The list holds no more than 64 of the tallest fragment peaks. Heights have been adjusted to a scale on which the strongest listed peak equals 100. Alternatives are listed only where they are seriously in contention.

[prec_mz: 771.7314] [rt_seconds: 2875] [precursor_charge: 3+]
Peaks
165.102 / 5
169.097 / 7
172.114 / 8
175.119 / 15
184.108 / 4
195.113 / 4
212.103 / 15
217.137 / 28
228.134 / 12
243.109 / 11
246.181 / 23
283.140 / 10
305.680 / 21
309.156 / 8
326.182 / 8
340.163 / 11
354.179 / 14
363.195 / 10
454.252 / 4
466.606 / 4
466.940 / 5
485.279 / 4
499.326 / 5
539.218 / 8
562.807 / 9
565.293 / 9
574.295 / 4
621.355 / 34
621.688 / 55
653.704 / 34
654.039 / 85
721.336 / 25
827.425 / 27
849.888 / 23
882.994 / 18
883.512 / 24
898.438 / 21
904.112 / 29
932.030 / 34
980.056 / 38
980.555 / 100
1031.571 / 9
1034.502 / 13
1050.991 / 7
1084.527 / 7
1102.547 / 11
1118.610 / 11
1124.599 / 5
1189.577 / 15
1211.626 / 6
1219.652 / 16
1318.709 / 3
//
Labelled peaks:
246.181 y2
562.807 y11^2
565.293 b5
721.336 b12^2
827.425 b7
849.888 b15^2
1034.502 b19^2
1084.527 b9-18
1102.547 b9
1124.599 y11
1189.577 b10
1211.626 y12
Call: RGFGFVYFQSHDAADKAAVVK
ID confidence: strong
Modified residues: none | Theoretical neutral mass: 2312.1702 Da | Share of listed intensity explained: 19% | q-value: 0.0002 | Source protein: Heterogeneous nuclear ribonucleoprotein A0 (Hnrnpa0, Q9CX86) | Protein positions: 139-159 | Residues whose order the peaks leave open: R1-F5, V6-Y7, F8-Q9, H11-D12, A13-D15, K16-V19, V20-K21

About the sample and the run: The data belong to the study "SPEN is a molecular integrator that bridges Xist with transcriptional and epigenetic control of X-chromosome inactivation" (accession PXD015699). Source organism: Mus musculus. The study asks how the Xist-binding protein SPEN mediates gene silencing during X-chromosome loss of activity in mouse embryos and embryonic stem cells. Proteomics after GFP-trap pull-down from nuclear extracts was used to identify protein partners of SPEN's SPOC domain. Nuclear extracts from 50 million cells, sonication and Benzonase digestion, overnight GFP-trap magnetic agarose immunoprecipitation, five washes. Conditions of this sample: material: nuclear extract; extract: GFP-trap immunoprecipitate. Protease for the digest: trypsin. Run on Q Exactive HF-X, fragmented with HCD.